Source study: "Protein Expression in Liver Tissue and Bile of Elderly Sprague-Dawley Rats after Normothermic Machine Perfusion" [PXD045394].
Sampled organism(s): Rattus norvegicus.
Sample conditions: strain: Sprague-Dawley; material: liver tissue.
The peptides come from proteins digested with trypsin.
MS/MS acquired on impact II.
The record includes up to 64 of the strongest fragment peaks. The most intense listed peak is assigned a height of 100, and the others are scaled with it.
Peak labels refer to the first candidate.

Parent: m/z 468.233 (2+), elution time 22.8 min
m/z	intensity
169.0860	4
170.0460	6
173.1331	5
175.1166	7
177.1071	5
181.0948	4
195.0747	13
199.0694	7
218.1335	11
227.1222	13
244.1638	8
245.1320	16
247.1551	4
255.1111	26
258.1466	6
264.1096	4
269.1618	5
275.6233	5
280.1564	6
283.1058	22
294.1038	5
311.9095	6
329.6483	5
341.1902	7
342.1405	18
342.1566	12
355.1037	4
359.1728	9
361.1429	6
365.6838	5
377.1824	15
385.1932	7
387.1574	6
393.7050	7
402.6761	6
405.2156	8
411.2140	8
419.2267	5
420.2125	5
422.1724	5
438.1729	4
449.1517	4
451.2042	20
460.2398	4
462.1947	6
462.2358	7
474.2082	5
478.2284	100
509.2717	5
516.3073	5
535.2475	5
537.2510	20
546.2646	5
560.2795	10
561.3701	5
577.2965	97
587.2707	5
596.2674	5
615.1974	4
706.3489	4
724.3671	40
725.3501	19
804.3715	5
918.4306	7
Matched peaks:
m/z 377.1824: y3 +SDR
m/z 478.2284: y4 +T
m/z 577.2965: y5 +V
m/z 724.3671: y6 +F
m/z 411.2140: y7^2 +P
m/z 359.1728: b3 +NPF
m/z 706.3489: y6-H2O
m/z 195.0747: b2-NH3
m/z 245.1320: int(PF)
Proposed sequence: NPFVTSDR (prob. 99%)
Share of listed intensity explained: 42%
Bond coverage: 5 of 7
Termini: one end was not made by the enzyme
Order taken from the database: S6-R8